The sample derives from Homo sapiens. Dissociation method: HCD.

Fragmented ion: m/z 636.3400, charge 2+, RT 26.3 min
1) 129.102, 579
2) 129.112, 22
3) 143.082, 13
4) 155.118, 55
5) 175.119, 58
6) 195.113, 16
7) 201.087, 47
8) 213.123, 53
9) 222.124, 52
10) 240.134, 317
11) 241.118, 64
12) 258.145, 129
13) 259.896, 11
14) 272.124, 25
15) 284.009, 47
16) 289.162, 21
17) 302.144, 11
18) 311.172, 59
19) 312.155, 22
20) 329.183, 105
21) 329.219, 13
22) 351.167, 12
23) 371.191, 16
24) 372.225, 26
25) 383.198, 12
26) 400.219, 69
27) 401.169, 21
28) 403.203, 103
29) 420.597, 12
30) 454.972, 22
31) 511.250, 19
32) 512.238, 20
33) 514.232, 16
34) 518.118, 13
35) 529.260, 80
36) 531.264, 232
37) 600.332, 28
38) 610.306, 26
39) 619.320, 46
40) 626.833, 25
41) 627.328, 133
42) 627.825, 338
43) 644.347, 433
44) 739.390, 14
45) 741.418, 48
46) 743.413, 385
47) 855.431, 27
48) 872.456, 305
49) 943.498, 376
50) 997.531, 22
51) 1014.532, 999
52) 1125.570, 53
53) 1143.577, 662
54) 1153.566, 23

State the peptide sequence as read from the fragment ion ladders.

The precursor is at m/z 636.3400, its charge is 2+, and its neutral mass is 1270.665 Da.

Reading the y ions from the C-terminus, with water plus a proton (19.018) as the start:
y1 175.119: +156.101 = R
y2 289.162: +114.043 = N
y3 403.203: +114.041 = N
y4 531.264: +128.061 = Q
y5 644.347: +113.083 = L/I
y6 743.413: +99.066 = V
y7 872.456: +129.043 = E
y8 943.498: +71.042 = A
y9 1014.532: +71.034 = A
y10 1143.577: +129.045 = E
Delta mass, final y ion to intact peptide (MH+): 128.10 = K

b series, read from the N-terminus, beginning at a proton (1.007):
b2 258.145: +257.138 = possibly E + K, or R + T
b3 329.183: +71.038 = A
b4 400.219: +71.036 = A
b5 529.260: +129.041 = E
b7 741.418: +212.158 = possibly L/I + V

Record: peptide KEAAEVLQNNR, matched; mass 1270.663 Da, calculated. Telling L from I takes more than these masses.

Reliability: confident
Fragment matches: 175.119 (y1); 289.162 (y2); 403.203 (y3); 531.264 (y4); 644.347 (y5); 743.413 (y6); 872.456 (y7); 943.498 (y8); 1014.532 (y9); 1143.577 (y10); 258.145 (b2); 329.183 (b3); 400.219 (b4); 529.260 (b5); 741.418 (b7); 514.232 (y4-NH3); 855.431 (y7-NH3); 1125.570 (y10-H2O); 240.134 (b2-H2O); 241.118 (b2-NH3); 311.172 (b3-H2O); 312.155 (b3-NH3); 511.250 (b5-H2O); 512.238 (b5-NH3); 372.225 (a4); 627.328 (parent-H2O²⁺); 627.825 (parent-NH3²⁺); 143.082 (AA internal); 201.087 (EA internal); 272.124 (EAA internal); 371.191 (AAEV internal); 401.169 (EAAE internal); 129.112 (immonium R)